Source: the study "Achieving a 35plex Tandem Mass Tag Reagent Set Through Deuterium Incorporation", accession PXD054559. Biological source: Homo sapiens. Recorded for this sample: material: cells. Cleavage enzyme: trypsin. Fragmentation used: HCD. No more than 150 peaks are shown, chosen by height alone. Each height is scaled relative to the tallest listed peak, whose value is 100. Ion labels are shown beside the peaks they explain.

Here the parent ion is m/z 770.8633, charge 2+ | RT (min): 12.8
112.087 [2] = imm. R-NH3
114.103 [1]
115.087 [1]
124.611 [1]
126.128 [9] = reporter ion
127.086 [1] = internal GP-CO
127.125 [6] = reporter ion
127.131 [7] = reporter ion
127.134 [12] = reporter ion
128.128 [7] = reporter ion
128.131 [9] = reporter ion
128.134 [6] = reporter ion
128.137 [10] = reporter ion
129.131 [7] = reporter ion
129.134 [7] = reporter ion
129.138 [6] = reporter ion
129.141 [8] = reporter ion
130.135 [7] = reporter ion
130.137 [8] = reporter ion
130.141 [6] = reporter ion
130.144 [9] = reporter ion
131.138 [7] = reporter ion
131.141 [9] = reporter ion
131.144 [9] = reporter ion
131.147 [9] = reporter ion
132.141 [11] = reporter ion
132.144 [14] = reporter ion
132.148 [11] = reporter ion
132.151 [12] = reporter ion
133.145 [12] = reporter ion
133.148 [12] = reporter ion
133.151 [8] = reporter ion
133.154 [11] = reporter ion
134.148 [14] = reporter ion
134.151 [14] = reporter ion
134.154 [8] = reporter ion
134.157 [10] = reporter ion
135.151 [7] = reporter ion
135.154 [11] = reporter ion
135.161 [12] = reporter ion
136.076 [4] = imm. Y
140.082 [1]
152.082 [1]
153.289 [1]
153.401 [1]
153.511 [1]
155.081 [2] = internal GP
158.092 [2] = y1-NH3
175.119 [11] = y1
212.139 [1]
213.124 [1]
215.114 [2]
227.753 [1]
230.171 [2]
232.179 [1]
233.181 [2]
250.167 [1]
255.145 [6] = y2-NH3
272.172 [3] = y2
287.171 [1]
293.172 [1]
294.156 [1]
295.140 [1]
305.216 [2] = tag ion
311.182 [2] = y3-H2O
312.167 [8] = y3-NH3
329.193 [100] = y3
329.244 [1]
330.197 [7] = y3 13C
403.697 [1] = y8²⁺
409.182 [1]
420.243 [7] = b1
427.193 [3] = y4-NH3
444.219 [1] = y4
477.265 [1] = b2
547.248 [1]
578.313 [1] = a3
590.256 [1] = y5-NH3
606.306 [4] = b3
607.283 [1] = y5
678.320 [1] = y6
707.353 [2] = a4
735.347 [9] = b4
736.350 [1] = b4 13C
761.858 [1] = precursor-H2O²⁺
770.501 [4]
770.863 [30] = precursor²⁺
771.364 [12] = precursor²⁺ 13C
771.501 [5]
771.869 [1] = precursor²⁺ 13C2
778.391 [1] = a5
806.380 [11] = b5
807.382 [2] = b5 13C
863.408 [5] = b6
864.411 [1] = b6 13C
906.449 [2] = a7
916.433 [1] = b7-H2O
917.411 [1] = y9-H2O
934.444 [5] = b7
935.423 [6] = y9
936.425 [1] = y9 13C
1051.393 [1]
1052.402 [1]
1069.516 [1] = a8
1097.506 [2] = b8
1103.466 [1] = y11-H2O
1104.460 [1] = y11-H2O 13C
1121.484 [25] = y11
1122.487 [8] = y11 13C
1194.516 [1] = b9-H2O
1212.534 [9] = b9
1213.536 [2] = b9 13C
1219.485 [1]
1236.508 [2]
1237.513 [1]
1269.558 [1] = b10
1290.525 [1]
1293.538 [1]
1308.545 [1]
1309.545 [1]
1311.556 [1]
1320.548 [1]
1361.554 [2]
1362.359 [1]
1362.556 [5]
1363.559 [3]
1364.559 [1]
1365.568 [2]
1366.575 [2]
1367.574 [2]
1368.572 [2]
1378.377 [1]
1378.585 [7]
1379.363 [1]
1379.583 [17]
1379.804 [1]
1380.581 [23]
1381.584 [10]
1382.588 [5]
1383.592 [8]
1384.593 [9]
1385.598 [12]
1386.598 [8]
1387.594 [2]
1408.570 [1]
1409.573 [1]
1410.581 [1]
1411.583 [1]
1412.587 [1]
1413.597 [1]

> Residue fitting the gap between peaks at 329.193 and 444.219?
The distance between the peaks is 115.026, which fits the residue mass of aspartate (D), 115.027.

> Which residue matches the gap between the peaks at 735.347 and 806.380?
The step is 71.033; alanine (A) has residue mass 71.037 and matches it.

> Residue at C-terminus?
Arginine, i.e. R.

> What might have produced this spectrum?
1. [+304.2071]-DGEEAGAYDGPR (high, 99%)

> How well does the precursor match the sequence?
Theoretical m/z 770.8636; mass error -0.4 ppm.

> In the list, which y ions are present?
y1, y2, y3, y4, y5, y6, y8, y9 and y11.